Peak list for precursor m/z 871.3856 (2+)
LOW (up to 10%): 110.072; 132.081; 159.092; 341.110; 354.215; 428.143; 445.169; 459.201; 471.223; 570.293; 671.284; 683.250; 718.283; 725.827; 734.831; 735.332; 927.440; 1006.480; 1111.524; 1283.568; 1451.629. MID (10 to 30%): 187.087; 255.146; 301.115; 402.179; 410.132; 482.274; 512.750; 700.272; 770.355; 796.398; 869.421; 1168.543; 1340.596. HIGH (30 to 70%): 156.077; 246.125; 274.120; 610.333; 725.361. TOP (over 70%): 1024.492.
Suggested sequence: SWQGDGSPMAN(+0.98)GAGAVVH (99%)
Modifications: deamidation on N11 | Matched intensity: 83% | Source protein: Epsin-3 (EPN3, Q9H201) | Protein positions: 258-275 | Neutral mass: 1740.757 Da
Matched peaks:
110.07  imm(H)
156.08  y1
159.09  imm(W)
246.13  a2
255.15  y2
274.12  b2
301.12  internal-QGD
354.22  y3
402.18  b3
459.20  b4
482.27  y5
512.75  y11++
610.33  y7
700.27  b7-H2O
718.28  b7
725.36  y8
725.83  y16-H2O++
734.83  y16++
735.33  y16++ M+1
796.40  y9
927.44  y10
1024.49  y11
1111.52  y12
1168.54  y13
1283.57  y14
1340.60  y15
1451.63  y16-NH3

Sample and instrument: Sampled organism(s): Homo sapiens. Dissociation method: HCD.